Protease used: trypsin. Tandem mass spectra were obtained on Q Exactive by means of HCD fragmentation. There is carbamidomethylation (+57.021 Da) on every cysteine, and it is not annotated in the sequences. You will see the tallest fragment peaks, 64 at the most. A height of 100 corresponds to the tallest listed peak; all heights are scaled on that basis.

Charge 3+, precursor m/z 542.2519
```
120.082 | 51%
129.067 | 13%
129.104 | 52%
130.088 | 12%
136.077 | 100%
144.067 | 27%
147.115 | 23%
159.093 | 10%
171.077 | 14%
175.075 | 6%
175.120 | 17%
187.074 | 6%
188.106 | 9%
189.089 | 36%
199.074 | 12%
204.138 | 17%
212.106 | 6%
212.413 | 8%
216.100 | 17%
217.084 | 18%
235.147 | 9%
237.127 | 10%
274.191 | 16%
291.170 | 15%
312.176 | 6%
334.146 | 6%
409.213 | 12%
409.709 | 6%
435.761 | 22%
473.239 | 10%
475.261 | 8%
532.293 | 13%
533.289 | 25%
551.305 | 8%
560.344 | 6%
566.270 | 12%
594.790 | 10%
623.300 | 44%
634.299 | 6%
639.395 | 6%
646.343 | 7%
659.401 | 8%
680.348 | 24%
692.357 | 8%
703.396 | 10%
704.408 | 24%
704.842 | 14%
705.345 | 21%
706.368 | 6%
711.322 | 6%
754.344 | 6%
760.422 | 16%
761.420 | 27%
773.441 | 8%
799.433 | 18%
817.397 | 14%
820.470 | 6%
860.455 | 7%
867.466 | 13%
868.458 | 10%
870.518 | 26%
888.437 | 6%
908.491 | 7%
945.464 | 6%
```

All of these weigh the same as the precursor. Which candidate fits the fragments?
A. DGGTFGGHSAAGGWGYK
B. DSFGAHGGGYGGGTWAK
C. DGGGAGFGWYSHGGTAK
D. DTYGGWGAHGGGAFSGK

Best fit: D
How many b and y ions match? 1 for A, 1 for B, 2 for C and 12 for D.

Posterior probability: 0.99
Peak annotations: immonium F 120.082, internal GA 129.067, y1-H2O 129.104, y1-NH3 130.088, immonium Y 136.077, y1 147.115, immonium W 159.093, a2 189.089, b2-H2O 199.074, y2 204.138, b2 217.084, y3 291.170, y9²⁺ 409.213, y11²⁺ 473.239, y12²⁺ 566.270, y13²⁺ 594.790, y14²⁺ 623.300, y8 680.348, y15²⁺ 704.842, y15²⁺ isotope 705.345, y9 817.397, y10 888.437, y11 945.464